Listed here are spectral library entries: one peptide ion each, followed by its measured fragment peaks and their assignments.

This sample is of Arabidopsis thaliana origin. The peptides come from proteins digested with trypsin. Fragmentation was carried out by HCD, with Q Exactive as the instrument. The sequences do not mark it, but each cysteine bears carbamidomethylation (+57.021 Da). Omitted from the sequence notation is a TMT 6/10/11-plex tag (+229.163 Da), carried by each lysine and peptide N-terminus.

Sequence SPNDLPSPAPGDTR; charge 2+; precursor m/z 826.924
112.278 17
116.070 24
141.102 22 PA-CO internal
158.092 21 y1-NH3
169.097 21 PA internal
173.149 26
173.440 17
173.458 95
175.119 105 y1
175.156 19
176.159 26
188.159 27
212.102 22 PN internal
229.167 17
230.170 301 cleaved tag
232.139 16
248.180 30
259.139 29 y2-NH3
270.108 49 PGD internal
276.166 999 y2
287.192 18
289.207 154 a1
316.197 15
317.202 394 b1
327.130 80 PND internal
353.182 23 PSPA internal
371.156 27 PGDT internal
388.184 16
412.219 22
438.198 29 PAPGD internal
440.214 35 y9-H2O²⁺
467.228 25
485.235 45
511.216 16
528.231 95
529.244 21
545.261 100 y5
562.830 17
571.344 28
572.338 17
612.363 27
622.280 39
625.309 26 b4-H2O
626.305 23 b4-NH3
642.318 43
643.324 992 b4
668.900 21
696.333 32 y7-NH3
713.359 108 y7
728.414 28 a5
735.370 19
738.392 18 b5-H2O
755.404 18
756.409 317 b5
764.436 16
773.934 19
792.389 26
794.403 20
794.932 23
800.389 48 y8
804.914 17
809.402 18
810.504 28
811.921 29
812.421 35
817.920 121 p-H2O²⁺
818.417 141 p-NH3²⁺
846.505 16
853.458 38 b6
854.449 24
879.438 27 y9-H2O
880.420 35 y9-NH3
897.443 425 y9
912.498 36 a7
922.487 25 b7-H2O
923.470 16 b7-NH3
940.495 114 b7
954.539 17
992.521 27 y10-H2O
993.498 16 y10-NH3
1010.524 586 y10
1061.490 31
1080.593 54 a9
1090.546 16
1108.580 132 b9
1125.555 33 y11
1222.574 20 y12-NH3
1223.624 16
1239.600 31 y12
1319.637 16
1336.644 260 y13
1360.651 15 b12-NH3
1377.681 185 b12
1423.682 61
1477.695 20
1478.729 23 b13
1479.689 17
1494.734 58
1495.719 147
1498.718 94
Probability: 0.99

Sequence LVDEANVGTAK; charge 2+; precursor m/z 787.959
103.500 17
103.886 17
120.387 18
149.877 142
149.891 272
149.913 23
157.751 24
158.400 24
173.148 46
173.458 198
175.118 53
175.154 87
200.607 53
229.166 52
230.170 999 cleaved tag
248.180 148
315.258 322 a1
329.234 50
343.253 588 b1
376.275 348 y1
402.163 43
410.177 48
414.324 79 a2
442.322 262 b2
447.312 280 y2
497.982 46
548.360 151 y3
553.343 42
557.348 853 b3
580.354 43
587.765 44
604.378 57
605.381 599 y4
632.723 42
658.393 78 a4
669.386 45
669.893 89
686.392 407 b4
687.408 70
689.355 69
695.890 49
704.453 189 y5
729.432 49 a5
755.388 47
756.434 59
756.945 78
757.431 306 b5
765.947 60
766.451 76
770.453 51
778.955 143 p-H2O²⁺
779.448 377 p-NH3²⁺
791.114 47
801.470 56 y6-NH3
818.489 283 y6
840.466 42
843.477 103 a6
862.445 53
871.469 568 b6
889.526 291 y7
942.542 68 a7
958.972 49
970.542 342 b7
974.521 52
1000.544 63
1018.571 420 y8
1027.564 146 b8
1043.755 48
1062.480 45
1083.545 45
1128.604 93 b9
1132.176 41
1133.595 405 y9
1188.668 53
1199.636 130 b10
1200.662 96
1215.660 51
1217.639 46
1232.663 341 y10
1306.569 44
1345.738 140
1346.769 92
1399.764 113
1400.758 174
1401.783 78
1402.783 89
1404.807 49
1416.768 300
1417.791 827
1447.731 48
Probability: 0.99

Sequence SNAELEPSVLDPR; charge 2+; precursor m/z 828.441
140.081 12
158.092 14 y1-NH3
173.443 16
173.462 28
175.119 118 y1
188.158 12
230.170 96 cleaved tag
248.180 18
254.161 25 y2-H2O
255.144 50 y2-NH3
272.171 999 y2
288.202 12
301.207 13
304.161 15
317.201 20 b1
370.171 13 y3-NH3
376.276 17
406.259 10
431.244 30 b2
474.289 18 a3
502.282 37 b3
512.271 17 PSVLD internal
552.799 23
587.240 17
603.335 21
631.325 138 b4
716.412 19 a5
744.409 116 b5
749.424 14
783.430 32 y7
819.414 14
819.932 14 p-NH3²⁺
822.437 16
822.771 19
823.104 15
845.454 51 a6
855.449 12 b6-H2O
872.452 14
873.450 287 b6
875.463 13
970.498 10 b7
1025.559 13 y9
1039.515 10 b8-H2O
1057.543 26 b8
1058.533 12
1069.556 14
1128.591 13
1138.572 12
1141.566 11
1154.564 19
1155.589 24
1156.608 33 b9
1163.105 19
1163.589 38
1269.676 13 b10
1366.686 13 b11-H2O
1367.697 22 b11-NH3
1379.665 11
1383.721 13
1384.712 200 b11
1497.646 25
1498.704 29
1501.746 13
Probability: 0.99

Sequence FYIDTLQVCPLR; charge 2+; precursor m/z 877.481
112.087 29 immonium R-NH3
133.042 59 immonium C(cam)
136.075 60 immonium Y
157.109 31 y1-H2O
158.092 37 y1-NH3
159.092 29
173.150 43
173.454 240
175.119 394 y1
175.156 39
176.159 48
183.149 80 PL-CO internal
188.159 68
211.144 68 PL internal
228.169 43
230.170 999 cleaved tag
271.175 53 y2-NH3
302.116 29
315.251 30
349.243 355 a1
368.228 286 y3-NH3
371.176 80 CPL internal
376.275 79
377.238 610 b1
385.255 163 y3
406.706 33
406.767 32
420.221 30
435.233 75
447.312 30
458.221 39
483.270 44
485.251 56
491.777 31
512.307 144 a2
513.320 35
528.260 169 y4-NH3
529.257 32
540.302 441 b2
544.362 32
545.288 114 y4
548.360 47
560.362 36
606.310 37
625.387 67 a3
644.355 76 y5
653.385 223 b3
663.379 44
730.399 40
755.381 41 y6-NH3
768.412 701 b4
772.417 119 y6
825.434 54
828.440 44
831.961 30
832.484 47
832.996 34
841.455 50
851.446 93 b5-H2O
855.473 86
855.959 66
856.465 97
868.477 78 p-H2O²⁺
868.971 138 p-NH3²⁺
869.463 488 b5
871.450 49
884.527 30
885.501 120 y7
938.516 37
942.515 51
954.558 36
964.530 78 b6-H2O
982.546 293 b6
986.545 862 y8
999.561 61
1000.577 35
1059.512 68
1082.604 65 a7
1084.542 34 y9-NH3
1101.573 472 y9
1110.599 396 b7
1181.684 29 a8
1209.673 191 b8
1211.657 37
1214.656 345 y10
1278.692 43
1341.713 50
1369.686 91
1370.711 63
1377.719 524 y11
1508.749 31
1524.784 214
1554.807 50
1578.793 76
1579.797 96
1580.827 68
1581.800 49
1595.828 203
1596.825 608
1601.819 122
Probability: 0.99

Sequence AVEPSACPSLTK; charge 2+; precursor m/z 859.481
110.071 19
132.180 23
138.054 28
149.877 49
149.892 72
173.149 29
173.456 61
175.156 30
176.159 31
185.092 20 PS internal
188.159 25
216.132 20
230.170 571 cleaved tag
238.119 17
248.179 124
273.212 173 a1
300.205 21
301.207 473 b1
345.124 22 CPS internal
372.280 156 a2
376.275 313 y1
383.718 23
388.163 26
399.281 29
400.275 454 b2
407.134 17
416.160 56 PSAC internal
477.322 228 y2
500.318 25
501.322 239 a3
501.403 18
528.318 57
529.318 999 b3
590.406 102 y3
595.328 47 y9²⁺
616.357 19
617.372 25
619.375 17
626.371 31 b4
658.707 24
677.438 50 y4
685.405 20
713.411 115
714.398 41
747.862 33
756.457 90
766.438 26
773.484 31
774.492 683 y5
783.439 21
784.440 178 b6
809.892 18
826.935 17
828.461 22
829.467 26
836.965 21
837.469 90
844.473 31
849.963 75
850.472 181 p-H2O²⁺
850.973 205 p-NH3²⁺
853.467 41
916.481 126 a7
934.522 243 y6
944.469 275 b7
970.584 18
987.050 18
1003.575 25
1005.563 127 y7
1032.520 38
1034.546 24
1035.523 27
1087.634 25
1092.594 98 y8
1093.577 65
1110.561 26
1118.088 23
1128.553 72 b9
1146.583 18
1171.630 39 y9-H2O
1172.620 34 y9-NH3
1188.631 41
1189.644 868 y9
1213.644 35 a10
1223.623 23 b10-H2O
1241.629 84 b10
1300.677 59 y10-H2O
1318.680 171 y10
1324.677 20 b11-H2O
1342.682 50 b11
1360.677 20
1361.704 26
1417.760 125 y11
1488.784 57
1542.815 34
1543.840 20
1545.806 29
1559.828 94
1560.827 234
1563.834 145
Probability: 0.99